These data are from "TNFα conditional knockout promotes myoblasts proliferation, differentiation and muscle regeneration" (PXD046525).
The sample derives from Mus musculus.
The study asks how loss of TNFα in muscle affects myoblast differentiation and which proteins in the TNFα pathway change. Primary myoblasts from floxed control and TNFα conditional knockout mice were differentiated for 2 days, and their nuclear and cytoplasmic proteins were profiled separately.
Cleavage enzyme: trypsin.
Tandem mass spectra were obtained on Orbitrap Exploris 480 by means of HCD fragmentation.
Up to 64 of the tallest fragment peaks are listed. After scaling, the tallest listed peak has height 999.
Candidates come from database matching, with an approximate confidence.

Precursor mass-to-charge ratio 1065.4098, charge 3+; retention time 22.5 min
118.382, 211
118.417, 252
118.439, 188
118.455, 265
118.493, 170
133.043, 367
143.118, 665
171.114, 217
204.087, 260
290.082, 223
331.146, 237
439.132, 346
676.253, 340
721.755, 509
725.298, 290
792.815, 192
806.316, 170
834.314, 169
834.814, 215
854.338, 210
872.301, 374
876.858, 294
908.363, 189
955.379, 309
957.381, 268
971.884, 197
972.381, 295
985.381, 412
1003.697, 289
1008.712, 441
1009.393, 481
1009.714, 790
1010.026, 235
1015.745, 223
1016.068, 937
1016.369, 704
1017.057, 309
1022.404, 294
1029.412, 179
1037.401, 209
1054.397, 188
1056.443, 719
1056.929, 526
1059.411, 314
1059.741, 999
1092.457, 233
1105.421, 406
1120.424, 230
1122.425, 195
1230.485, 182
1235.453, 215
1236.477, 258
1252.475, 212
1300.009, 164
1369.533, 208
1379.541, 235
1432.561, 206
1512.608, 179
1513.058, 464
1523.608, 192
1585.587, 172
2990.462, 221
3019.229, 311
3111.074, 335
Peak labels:
| m/z | ion |
|---|---|
| 439.132 | y(3) |
| 725.298 | y(6) |
| 854.338 | y(7) |
| 955.379 | y(8) |
| 1092.457 | y(9) |
| 1252.475 | y(10) |
| 792.815 | y(13)^2 |
| 876.858 | y(15)^2 |
| 1105.421 | y(18)^2 |
| 1230.485 | y(20)^2 |
| 1432.561 | y(23)^2 |
| 1008.712 | y(24)^3 |
| 171.114 | b(2) |
| 331.146 | b(3) |
| 872.301 | b(7) |
| 985.381 | b(8) |
| 1122.425 | b(9) |
| 721.755 | b(11)^2 |
| 834.314 | b(14)^2 |
| 971.884 | b(16)^2 |
| 1120.424 | b(18)^2 |
| 1235.453 | b(20)^2 |
| 1369.533 | b(23)-H2O^2 |
| 143.118 | a(2) |
| 1059.411 | parent-H2O^3 |
| 1059.741 | parent-NH3^3 |
| 133.043 | imm C(cam) |
| 834.814 | b(14)^2+i |
| 972.381 | b(16)^2+i |
Top candidate: AVC(cam)C(cam)EDHIHC(cam)C(cam)PAGFQC(cam)HTEKGTC(cam)EM, very high, 99%
Calculated mass: 3193.2061 Da
Precursor error: +0.5 ppm
Cleavages seen: 15 of 25
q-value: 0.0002
Source protein: Progranulin (Grn, P28798)
Cleavage: one end was not made by the enzyme
Order taken from the database: A1-V2, C4-D6, P12-A13, F15-Q16, K21-T23, C24-M26